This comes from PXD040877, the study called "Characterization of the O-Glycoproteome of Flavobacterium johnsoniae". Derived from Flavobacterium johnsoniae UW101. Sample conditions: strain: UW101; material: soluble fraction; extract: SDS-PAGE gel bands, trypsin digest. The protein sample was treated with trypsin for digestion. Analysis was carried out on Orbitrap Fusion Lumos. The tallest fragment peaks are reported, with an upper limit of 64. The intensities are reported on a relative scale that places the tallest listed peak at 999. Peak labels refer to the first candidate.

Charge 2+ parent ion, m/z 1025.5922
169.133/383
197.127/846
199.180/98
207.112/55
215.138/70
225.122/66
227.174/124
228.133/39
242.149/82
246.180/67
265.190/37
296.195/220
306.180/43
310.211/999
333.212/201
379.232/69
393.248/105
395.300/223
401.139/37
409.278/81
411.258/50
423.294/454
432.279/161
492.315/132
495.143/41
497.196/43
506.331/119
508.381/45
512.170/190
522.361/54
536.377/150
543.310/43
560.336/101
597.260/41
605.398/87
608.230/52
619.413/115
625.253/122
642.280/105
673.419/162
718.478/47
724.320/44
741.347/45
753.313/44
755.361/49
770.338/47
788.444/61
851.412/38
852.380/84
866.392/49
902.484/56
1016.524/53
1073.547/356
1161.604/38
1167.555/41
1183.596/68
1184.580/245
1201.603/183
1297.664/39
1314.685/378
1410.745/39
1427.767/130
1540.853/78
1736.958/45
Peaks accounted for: [(310.211, "internal PVL"), (197.127, "b(2)-H2O"), (423.294, "internal PVLI"), (1314.685, "y(12)"), (1073.547, "y(10)"), (1184.580, "y(11)-NH3"), (296.195, "b(3)-H2O"), (333.212, "y(3)"), (1201.603, "y(11)"), (673.419, "y(6)"), (432.279, "y(4)"), (536.377, "internal PVLII"), (492.315, "b(5)-H2O"), (1427.767, "y(13)"), (227.174, "internal LI"), (393.248, "b(4)-H2O"), (560.336, "y(5)"), (199.180, "internal LI-CO"), (605.398, "b(6)-H2O"), (242.149, "internal IQ"), (409.278, "internal VPVL"), (1540.853, "y(14)"), (215.138, "b(2)"), (1183.596, "y(11)-H2O"), (246.180, "y(2)"), (788.444, "y(7)"), (902.484, "y(8)"), (1016.524, "y(9)"), (411.258, "b(4)"), (718.478, "b(7)-H2O"), (1736.958, "y(16)"), (543.310, "y(5)-NH3"), (1297.664, "y(12)-NH3"), (228.133, "internal QV"), (1410.745, "y(13)-NH3"), (401.139, "internal GNND")]
Matches:
* LTVPVLIIQGNNDLQVSVK 99%
Mods: none
Molecular formula: C92H160N24O28
Precursor error: -6.6 ppm
Cleavages seen: 16 of 18
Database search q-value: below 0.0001
From protein: Peptidase family S33 (Fjoh_1717, A5FJ69)
Protein positions: 238-256
Protein's organism: Flavobacterium johnsoniae